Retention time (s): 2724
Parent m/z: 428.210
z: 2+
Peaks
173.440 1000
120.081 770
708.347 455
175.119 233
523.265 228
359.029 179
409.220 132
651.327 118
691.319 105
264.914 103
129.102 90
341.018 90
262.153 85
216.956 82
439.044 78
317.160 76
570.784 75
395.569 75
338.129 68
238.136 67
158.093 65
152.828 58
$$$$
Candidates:
1. FGQNFSR	99%
Mods: none
Calculated monoisotopic mass: 854.4035 Da
Share of listed intensity explained: 54%
Cleavages seen: 6 of 6
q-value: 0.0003
Protein match: Ly6/PLAUR domain containing 10 (Lypd10, Q810N3)
Protein's organism: Mus musculus
Observed mass: 854.405 Da
Identified fragments: immonium F = 120.081 | y(1)-NH3 = 158.093 | y(1) = 175.119 | y(2) = 262.153 | y(5)-H2O^2 = 317.160 | y(3) = 409.220 | y(4) = 523.265 | y(5) = 651.327 | y(6)-NH3 = 691.319 | y(6) = 708.347

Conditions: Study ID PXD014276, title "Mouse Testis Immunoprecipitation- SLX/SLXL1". The sample comes from Mus musculus. Recorded for this sample: material: testis lysate; treatment: SLX/SLXL1 antibody immunoprecipitation. The digest was prepared with trypsin. Dissociation method: HCD.